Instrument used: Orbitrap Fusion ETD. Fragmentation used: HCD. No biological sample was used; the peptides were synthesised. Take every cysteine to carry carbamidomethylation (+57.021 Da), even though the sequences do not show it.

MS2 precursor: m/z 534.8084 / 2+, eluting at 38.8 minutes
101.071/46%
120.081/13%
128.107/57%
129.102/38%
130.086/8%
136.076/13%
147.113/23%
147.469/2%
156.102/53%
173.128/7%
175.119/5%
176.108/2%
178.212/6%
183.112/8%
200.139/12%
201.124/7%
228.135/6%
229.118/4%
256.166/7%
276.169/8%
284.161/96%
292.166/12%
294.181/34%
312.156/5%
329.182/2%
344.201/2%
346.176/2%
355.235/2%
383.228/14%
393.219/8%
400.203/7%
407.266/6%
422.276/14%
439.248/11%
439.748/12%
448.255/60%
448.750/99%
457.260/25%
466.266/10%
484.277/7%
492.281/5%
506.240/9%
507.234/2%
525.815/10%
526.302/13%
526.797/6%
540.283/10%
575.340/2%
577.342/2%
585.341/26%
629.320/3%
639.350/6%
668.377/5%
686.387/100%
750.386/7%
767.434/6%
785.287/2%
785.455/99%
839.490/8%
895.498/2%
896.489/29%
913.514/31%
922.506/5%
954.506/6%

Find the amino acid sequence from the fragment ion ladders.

Precursor record: m/z 534.8084 | charge 2+ | neutral mass 1067.602 Da.

The y series is read from the C-terminus and starts from water plus a proton (19.018):
y1 147.113: +128.095 = K
y2 294.181: +147.068 = F
y3 422.276: +128.095 = K
y4 585.341: +163.065 = Y
y5 686.387: +101.046 = T
y6 785.455: +99.068 = V
y7 913.514: +128.059 = Q
Interval from the last y ion to the full peptide (MH+): 155.10 = L/I with the terminal +42.01

We read the b series from the N-terminus, starting from a proton (1.007):
b1 156.102: +155.095 = L/I with the terminal +42.01
b2 284.161: +128.059 = Q
b3 383.228: +99.067 = V
b4 484.277: +101.049 = T
b? 922.506: +438.229 = a gap, left open
From the last b ion up to MH+ less water: 128.09 = K

Answer: the peptide is [Acetyl]-LQVTYKFK, with calculated mass 1067.602 Da. The steps do not tell L from I, so the letters chosen there are not shown by the ladders.

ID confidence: 90%
Ion assignments: 686.387 is y5, 785.455 is y6, 448.750 is y7-NH3^2, 284.161 is b2, 448.255 is y7-H2O^2, 128.107 is a1, 156.102 is b1, 101.071 is Imm-Q, 129.102 is y1-H2O, 294.181 is y2, 913.514 is y7, 896.489 is y7-NH3, 585.341 is y4, 457.260 is y7^2, 147.113 is y1, 422.276 is y3, 383.228 is b3, 120.081 is Imm-F, 136.076 is Imm-Y, 292.166 is internal YK, 200.139 is internal QV-CO, 540.283 is internal TYKF, 466.266 is b4-H2O, 130.086 is y1-NH3, 183.112 is internal VT-H2O, 276.169 is y2-H2O, 484.277 is b4, 256.166 is a2, 173.128 is internal VT-CO, 201.124 is internal VT, 228.135 is internal QV, 922.506 is b7, 492.281 is internal VTYK, 668.377 is y5-H2O, 329.182 is internal QVT, 895.498 is y7-H2O, 355.235 is a3